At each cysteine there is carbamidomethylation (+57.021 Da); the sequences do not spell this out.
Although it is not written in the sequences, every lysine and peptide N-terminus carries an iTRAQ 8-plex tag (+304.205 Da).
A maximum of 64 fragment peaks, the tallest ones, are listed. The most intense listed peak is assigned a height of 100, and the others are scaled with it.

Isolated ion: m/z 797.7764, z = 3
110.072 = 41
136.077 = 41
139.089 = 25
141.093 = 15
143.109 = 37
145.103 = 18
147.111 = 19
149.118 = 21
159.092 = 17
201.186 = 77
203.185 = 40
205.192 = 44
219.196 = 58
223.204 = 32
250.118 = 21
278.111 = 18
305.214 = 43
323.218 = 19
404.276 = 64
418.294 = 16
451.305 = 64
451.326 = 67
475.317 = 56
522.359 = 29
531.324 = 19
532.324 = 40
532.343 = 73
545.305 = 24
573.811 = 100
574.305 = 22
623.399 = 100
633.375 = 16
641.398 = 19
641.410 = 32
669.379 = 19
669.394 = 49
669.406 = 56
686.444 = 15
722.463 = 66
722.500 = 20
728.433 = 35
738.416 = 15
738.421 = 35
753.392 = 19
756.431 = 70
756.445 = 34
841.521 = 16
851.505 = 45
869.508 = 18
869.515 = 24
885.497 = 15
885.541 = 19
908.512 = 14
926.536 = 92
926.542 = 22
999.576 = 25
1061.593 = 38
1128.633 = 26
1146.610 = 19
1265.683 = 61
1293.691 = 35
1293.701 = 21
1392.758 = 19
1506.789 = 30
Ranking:
- VAGHSLGYGFVNYVTAK (99%)
Modified residues: only the fixed ones; Precursor mass error: -5.6 ppm; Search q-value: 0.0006; Protein match: ELAV-like protein (ELAVL1, A0ABI8AG74); Protein positions: 56-72; Taxon: Felis catus; Measured neutral mass: 2390.307 Da
Fragment assignments:
110.072 = 41 H immonium
136.077 = 41 Y immonium
139.089 = 25 unassigned
141.093 = 15 unassigned
143.109 = 37 unassigned
145.103 = 18 unassigned
147.111 = 19 unassigned
149.118 = 21 unassigned
159.092 = 17 unassigned
201.186 = 77 unassigned
203.185 = 40 unassigned
205.192 = 44 unassigned
219.196 = 58 unassigned
223.204 = 32 unassigned
250.118 = 21 unassigned
278.111 = 18 unassigned
305.214 = 43 tag ion
323.218 = 19 unassigned
404.276 = 64 b1
418.294 = 16 unassigned
451.305 = 64 unassigned
451.326 = 67 y1
475.317 = 56 b2
522.359 = 29 y2
531.324 = 19 unassigned
532.324 = 40 unassigned
532.343 = 73 b3
545.305 = 24 b8 2+
573.811 = 100 b9 2+
574.305 = 22 unassigned
623.399 = 100 y3
633.375 = 16 unassigned
641.398 = 19 unassigned
641.410 = 32 unassigned
669.379 = 19 unassigned
669.394 = 49 b4
669.406 = 56 unassigned
686.444 = 15 unassigned
722.463 = 66 y4
722.500 = 20 unassigned
728.433 = 35 a5
738.416 = 15 unassigned
738.421 = 35 b5-H2O
753.392 = 19 y11-NH3 2+
756.431 = 70 b5
756.445 = 34 unassigned
841.521 = 16 a6
851.505 = 45 b6-H2O
869.508 = 18 unassigned
869.515 = 24 b6
885.497 = 15 unassigned
885.541 = 19 y5
908.512 = 14 b7-H2O
926.536 = 92 b7
926.542 = 22 unassigned
999.576 = 25 y6
1061.593 = 38 unassigned
1128.633 = 26 b9-H2O
1146.610 = 19 b9
1265.683 = 61 unassigned
1293.691 = 35 b10
1293.701 = 21 unassigned
1392.758 = 19 b11
1506.789 = 30 b12

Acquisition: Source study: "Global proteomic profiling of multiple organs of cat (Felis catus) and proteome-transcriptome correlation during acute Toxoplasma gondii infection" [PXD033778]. Sample: Felis catus. Experimental condition: time: 7 days post-infection. Proteins were subjected to digestion with trypsin. Analysis was carried out on TripleTOF 5600.